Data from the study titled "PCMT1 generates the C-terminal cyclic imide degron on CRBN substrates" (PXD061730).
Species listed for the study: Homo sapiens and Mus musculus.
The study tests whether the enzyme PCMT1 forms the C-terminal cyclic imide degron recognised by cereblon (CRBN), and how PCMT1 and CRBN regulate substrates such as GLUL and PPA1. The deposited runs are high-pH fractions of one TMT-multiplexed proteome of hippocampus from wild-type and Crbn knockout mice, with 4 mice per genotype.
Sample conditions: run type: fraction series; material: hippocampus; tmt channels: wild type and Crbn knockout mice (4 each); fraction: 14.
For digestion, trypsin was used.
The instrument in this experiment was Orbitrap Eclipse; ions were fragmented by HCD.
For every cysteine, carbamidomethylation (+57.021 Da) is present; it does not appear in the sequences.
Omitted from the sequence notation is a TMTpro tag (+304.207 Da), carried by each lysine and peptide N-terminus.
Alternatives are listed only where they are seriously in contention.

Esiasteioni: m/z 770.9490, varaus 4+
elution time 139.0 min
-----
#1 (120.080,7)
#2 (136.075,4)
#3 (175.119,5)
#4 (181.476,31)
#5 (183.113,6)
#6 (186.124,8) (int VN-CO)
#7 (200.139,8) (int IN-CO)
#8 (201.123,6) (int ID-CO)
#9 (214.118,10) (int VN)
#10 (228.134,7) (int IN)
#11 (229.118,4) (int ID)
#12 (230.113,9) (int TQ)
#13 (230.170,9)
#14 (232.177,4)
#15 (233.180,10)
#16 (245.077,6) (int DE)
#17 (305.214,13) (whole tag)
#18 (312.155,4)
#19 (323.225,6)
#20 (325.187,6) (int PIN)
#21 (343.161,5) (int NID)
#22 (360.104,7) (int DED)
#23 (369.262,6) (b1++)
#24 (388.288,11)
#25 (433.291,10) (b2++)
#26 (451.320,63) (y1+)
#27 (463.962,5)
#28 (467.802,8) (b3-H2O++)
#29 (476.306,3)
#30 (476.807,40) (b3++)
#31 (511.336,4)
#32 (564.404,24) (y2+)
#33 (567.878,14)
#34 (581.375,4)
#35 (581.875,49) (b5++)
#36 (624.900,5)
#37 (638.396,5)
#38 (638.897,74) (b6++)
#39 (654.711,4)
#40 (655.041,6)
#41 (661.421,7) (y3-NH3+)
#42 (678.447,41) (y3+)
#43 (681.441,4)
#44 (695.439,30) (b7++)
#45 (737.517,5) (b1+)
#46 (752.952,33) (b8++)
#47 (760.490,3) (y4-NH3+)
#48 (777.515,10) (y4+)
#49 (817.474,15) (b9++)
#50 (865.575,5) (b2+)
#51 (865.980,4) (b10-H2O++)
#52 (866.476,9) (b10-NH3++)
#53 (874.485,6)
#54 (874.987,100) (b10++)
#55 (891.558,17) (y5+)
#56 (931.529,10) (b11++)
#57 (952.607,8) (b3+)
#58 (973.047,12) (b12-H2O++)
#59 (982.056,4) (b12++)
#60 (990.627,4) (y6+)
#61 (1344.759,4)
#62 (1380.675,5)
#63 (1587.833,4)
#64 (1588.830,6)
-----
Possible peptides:
- KQSPINIDEDLTQVNVNLK - near certain, 99%
Modifications: only the fixed ones
Elemental formula: C117[13C]21H233N29[15N]6O42
Calculated monoisotopic mass: 3079.7699 Da
Explained intensity: 79%
Observed mass: 3079.767 Da